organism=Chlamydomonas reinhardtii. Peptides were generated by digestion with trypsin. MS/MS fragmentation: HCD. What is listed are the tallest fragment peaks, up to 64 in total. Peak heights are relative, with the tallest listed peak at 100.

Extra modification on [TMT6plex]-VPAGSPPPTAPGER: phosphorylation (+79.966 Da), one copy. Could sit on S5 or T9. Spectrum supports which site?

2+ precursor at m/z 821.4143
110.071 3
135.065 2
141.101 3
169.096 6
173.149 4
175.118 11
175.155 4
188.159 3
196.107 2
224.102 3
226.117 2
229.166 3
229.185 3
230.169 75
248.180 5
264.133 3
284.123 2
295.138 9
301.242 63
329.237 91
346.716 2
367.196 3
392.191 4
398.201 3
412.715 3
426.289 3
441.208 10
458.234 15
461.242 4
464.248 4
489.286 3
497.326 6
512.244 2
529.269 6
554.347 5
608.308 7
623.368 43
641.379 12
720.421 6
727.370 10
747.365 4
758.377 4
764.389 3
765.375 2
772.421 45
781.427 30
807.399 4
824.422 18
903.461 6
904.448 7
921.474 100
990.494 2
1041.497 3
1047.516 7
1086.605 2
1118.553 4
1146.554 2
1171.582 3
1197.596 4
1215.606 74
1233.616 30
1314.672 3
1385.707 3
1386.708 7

The site of modification is S5; the peptide is [TMT6plex]-VPAGS[Phospho]PPPTAPGER. When tested against y7 at 727.370, y8 at 824.422 and y9 at 921.474, the placement at S5 holds and the placement at T9 does not.

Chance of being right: 0.99
Identified fragments:
| m/z | ion |
|---|---|
| 175.118 | y1 |
| 458.234 | y4 |
| 529.269 | y5 |
| 727.370 | y7 |
| 824.422 | y8 |
| 412.715 | y8²⁺ |
| 921.474 | y9 |
| 461.242 | y9²⁺ |
| 329.237 | b1 |
| 426.289 | b2 |
| 497.326 | b3 |
| 554.347 | b4 |
| 441.208 | y4-NH3 |
| 512.244 | y5-NH3 |
| 807.399 | y8-NH3 |
| 903.461 | y9-H2O |
| 904.448 | y9-NH3 |
| 990.494 | y10-H3PO4 |
| 1047.516 | y11-H3PO4 |
| 1118.553 | y12-H3PO4 |
| 1215.606 | y13-H3PO4 |
| 608.308 | y13-H3PO4²⁺ |
| 623.368 | b5-H3PO4 |
| 720.421 | b6-H3PO4 |
| 1086.605 | b10-H3PO4 |
| 301.242 | a1 |
| 772.421 | p-H3PO4²⁺ |
| 141.101 | internal-PA-CO |
| 169.096 | internal-PA |
| 226.117 | internal-PAG |
| 284.123 | internal-PGE |
| 367.196 | internal-PPTA |
| 464.248 | internal-PPPTA |
| 230.169 | whole tag |